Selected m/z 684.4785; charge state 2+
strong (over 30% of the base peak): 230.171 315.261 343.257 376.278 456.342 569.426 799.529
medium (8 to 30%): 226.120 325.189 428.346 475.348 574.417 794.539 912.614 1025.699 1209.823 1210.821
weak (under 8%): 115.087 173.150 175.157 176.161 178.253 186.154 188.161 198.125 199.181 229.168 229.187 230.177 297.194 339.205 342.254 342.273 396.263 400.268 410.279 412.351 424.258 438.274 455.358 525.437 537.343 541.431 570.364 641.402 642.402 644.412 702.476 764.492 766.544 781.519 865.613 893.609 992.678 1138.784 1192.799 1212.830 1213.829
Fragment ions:
m/z 376.278: y1 +K[+229.1629]
m/z 475.348: y2 +V
m/z 574.417: y3 +V
m/z 702.476: y4 +Q
m/z 799.529: y5 +P
m/z 400.268: y5^2+
m/z 912.614: y6 +L
m/z 1025.699: y7 +I
m/z 343.257: b1 +[+229.1629]-I
m/z 456.342: b2 +I
m/z 569.426: b3 +L
m/z 794.539: b5 +PQ
m/z 893.609: b6 +V
m/z 992.678: b7 +V
m/z 315.261: a1
m/z 428.346: a2
m/z 541.431: a3
m/z 766.544: a5
m/z 865.613: a6
m/z 198.125: int. PQ-28
m/z 226.120: int. PQ
m/z 325.189: int. PQV
m/z 339.205: int. LPQ
m/z 424.258: int. PQVV
m/z 438.274: int. LPQV
m/z 230.171: tag ion
Proposed sequence: [+229.1629]-IILPQVVK[+229.1629], 99%
PTMs: a TMT 6/10/11-plex tag on the N-terminus and a TMT 6/10/11-plex tag on K8
Calculated mass: 1366.9318 Da
Matched intensity: 85%
From protein: Polar amino acid ABC transporter, inner membrane subunit (Dhaf_4549, B8FWQ2)
Protein's organism: Desulfitobacterium hafniense
Residues the ladder does not order: none

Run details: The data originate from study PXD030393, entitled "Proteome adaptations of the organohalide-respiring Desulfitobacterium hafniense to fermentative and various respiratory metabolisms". Species sampled: Desulfitobacterium hafniense DCB-2. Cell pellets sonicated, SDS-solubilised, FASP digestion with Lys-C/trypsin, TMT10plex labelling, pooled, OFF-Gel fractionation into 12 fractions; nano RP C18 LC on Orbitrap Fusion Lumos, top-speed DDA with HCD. Sample details: strain: DCB-2; material: cells; extract: OFF-Gel peptide fraction; fraction: 12. Digestion protease: trypsin. The measurements used Orbitrap Fusion Lumos as the mass spectrometer and HCD for fragmentation.